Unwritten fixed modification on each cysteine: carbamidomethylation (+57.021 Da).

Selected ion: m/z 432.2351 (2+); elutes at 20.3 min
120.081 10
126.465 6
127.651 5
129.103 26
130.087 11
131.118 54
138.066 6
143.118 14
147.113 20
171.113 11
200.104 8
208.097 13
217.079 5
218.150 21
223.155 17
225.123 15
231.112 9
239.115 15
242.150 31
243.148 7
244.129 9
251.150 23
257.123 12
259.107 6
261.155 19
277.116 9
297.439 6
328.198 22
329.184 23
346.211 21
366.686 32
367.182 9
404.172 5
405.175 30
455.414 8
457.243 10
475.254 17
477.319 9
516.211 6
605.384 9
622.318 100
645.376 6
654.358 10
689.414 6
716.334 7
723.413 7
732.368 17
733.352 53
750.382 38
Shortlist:
1) IQFEQAK	secure, 99%
Monoisotopic mass: 862.4549 Da
Error: +0.9 ppm
Share of listed intensity explained: 62%
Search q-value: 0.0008
From protein: Chromosome partition protein MukB (mukB, Q8XDG0)
Protein positions: 864-870
Neutral mass: 862.456 Da
Residues whose order the peaks leave open: none
Labelled peaks: y5 at 622.318, y6-NH3 at 733.352, y6 at 750.382, y6-H2O^2 at 366.686, b2 at 242.150, int QFE at 405.175, y1-H2O at 129.103, y3-NH3 at 329.184, y3-H2O at 328.198, y3 at 346.211, y2 at 218.150, y1 at 147.113, y4 at 475.254, y6-H2O at 732.368, b2-NH3 at 225.123, y1-NH3 at 130.087, F immonium at 120.081, y4-H2O at 457.243, y6-NH3^2 at 367.182, int QA at 200.104

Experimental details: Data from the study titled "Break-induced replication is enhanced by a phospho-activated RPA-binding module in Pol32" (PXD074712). Species listed for the study: Escherichia coli and Saccharomyces cerevisiae. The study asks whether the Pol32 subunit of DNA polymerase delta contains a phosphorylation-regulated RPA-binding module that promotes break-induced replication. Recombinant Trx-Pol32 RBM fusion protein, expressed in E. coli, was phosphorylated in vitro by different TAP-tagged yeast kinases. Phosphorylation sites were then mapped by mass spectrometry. Sample conditions: material: recombinant Trx-Pol32 RBM (aa 248-264) fusion protein expressed in E. coli; treatment: in vitro kinase reaction with TAP-tagged Cka2. Protease used: trypsin. Acquired on Orbitrap Exploris 480 with HCD.